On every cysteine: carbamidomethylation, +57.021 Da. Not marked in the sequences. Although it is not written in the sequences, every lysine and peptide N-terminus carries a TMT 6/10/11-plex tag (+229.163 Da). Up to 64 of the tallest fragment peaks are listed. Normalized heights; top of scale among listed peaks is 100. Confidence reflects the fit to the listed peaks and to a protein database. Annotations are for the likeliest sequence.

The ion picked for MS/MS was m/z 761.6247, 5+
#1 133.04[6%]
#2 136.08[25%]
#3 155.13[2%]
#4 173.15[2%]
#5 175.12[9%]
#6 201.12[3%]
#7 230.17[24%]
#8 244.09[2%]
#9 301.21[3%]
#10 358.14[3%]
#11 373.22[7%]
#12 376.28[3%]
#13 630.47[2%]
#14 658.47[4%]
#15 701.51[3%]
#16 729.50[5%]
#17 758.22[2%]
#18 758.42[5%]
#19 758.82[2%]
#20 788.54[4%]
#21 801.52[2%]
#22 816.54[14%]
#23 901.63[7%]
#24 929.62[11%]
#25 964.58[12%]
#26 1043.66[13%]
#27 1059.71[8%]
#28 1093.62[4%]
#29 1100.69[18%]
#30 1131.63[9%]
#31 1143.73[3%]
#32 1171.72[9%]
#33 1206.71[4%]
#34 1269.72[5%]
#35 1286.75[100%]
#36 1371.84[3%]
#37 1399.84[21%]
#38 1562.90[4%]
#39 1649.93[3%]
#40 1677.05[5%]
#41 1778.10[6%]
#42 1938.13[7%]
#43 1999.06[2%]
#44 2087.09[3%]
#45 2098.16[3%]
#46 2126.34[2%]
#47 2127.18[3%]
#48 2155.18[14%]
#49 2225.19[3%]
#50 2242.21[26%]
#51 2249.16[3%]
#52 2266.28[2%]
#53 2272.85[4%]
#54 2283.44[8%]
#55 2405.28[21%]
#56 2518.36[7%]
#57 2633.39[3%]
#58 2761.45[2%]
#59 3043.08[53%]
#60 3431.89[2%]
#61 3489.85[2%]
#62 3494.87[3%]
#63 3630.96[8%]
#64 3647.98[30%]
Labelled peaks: y1 +R (175.12) | y3 +PT (373.22) | y5 +AK (801.52) | y6 +Y (964.58) | y7 +E (1093.62) | y8 +I (1206.71) | y10 +LK (1677.05) | y11 +T (1778.10) | y12 +C (1938.13) | y13 +C (2098.16) | y14 +G (2155.18) | y15 +S (2242.21) | y16 +Y (2405.28) | y17 +I (2518.36) | y18 +D (2633.39) | y20 +GA (2761.45) | b1 +A (301.21) | b2 +K (658.47) | b3 +A (729.50) | b4 +S (816.54) | b5 +L (929.62) | b6 +N (1043.66) | b7 +G (1100.69) | b8 +A (1171.72) | b9 +D (1286.75) | b10 +I (1399.84) | b11 +Y (1562.90) | b12 +S (1649.93) | b23 (3431.89) | y15-NH3 (2225.19) | b9-NH3 (1269.72) | a2 (630.47) | a3 (701.51) | a4 (788.54) | a5 (901.63) | a8 (1143.73) | a10 (1371.84) | p-NH3^5 (758.22) | int SL (201.12) | int GAD (244.09) | int NGAD (358.14) | imm C(cam) (133.04) | imm Y (136.08) | whole tag (230.17) | p-NH3^5 iso1 (758.42)
What it could be:
1. AKASLNGADIYSGCCTLKIEYAKPTR [0.99]
Theoretical neutral mass: 3803.0885 Da
Bonds covered: 22 of 25
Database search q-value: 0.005
Protein match: Heterogeneous nuclear ribonucleoprotein L (HNRNPL, P14866)
Protein positions: 247-272
Species: Homo sapiens
Measured neutral mass: 3803.087 Da

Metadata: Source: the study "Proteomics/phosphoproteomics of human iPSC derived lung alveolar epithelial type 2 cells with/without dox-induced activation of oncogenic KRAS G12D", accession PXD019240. Organism of origin: Homo sapiens. The sample: strain: iPSC line with NKX2-1 GFP and SFTPC tdTomato reporters; material: iPSC-derived alveolar epithelial type 2 cells; genotype: doxycycline-inducible KRAS G12D in AAVS1; extract: whole proteome; tmt mix: doxycycline vs vehicle. Enzyme: trypsin. Instrument | Q Exactive HF-X. Fragment m/z values are singly charged equivalents where a charge could be assigned, and as recorded otherwise.